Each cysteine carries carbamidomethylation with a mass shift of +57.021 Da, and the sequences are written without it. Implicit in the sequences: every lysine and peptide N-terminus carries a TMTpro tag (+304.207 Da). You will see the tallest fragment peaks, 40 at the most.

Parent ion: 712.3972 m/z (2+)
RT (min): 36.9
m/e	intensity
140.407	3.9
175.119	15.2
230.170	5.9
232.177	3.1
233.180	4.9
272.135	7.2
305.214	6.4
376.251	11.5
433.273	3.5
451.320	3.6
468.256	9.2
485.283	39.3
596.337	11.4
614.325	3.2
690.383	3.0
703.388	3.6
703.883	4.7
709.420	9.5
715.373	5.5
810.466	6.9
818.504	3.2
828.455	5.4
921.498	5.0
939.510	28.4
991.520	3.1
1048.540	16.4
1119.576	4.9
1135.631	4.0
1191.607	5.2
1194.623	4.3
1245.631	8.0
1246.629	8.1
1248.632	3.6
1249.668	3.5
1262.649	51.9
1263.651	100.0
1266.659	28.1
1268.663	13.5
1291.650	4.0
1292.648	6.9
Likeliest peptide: AGYLTEPVNR - 99%
Modifications: only the fixed ones; Calculated monoisotopic mass: 1422.7792 Da; Backbone bonds with an ion: 8 of 9; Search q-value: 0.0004; Protein's organism: Mus musculus; Measured neutral mass: 1422.780 Da; Specificity: one end was not made by the enzyme; Order taken from the database: P7-V8
What each peak is: 175.119 y(1), 272.135 y(2)-NH3, 305.214 cleaved tag, 376.251 b(1), 433.273 b(2), 468.256 y(4)-NH3, 485.283 y(4), 596.337 b(3), 614.325 y(5), 703.388 precursor-H2O++, 703.883 precursor-NH3++, 709.420 b(4), 715.373 y(6), 810.466 b(5), 828.455 y(7), 921.498 b(6)-H2O, 939.510 b(6), 991.520 y(8), 1048.540 y(9), 1135.631 b(8), 1249.668 b(9)

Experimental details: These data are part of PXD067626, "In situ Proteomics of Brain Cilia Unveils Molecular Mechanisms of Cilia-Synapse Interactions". The sample material stems from Mus musculus. Conditions of this sample: extract: streptavidin-enriched biotinylated proteins; fraction: fraction 8. Peptides were generated by digestion with trypsin. Precursors were fragmented using HCD.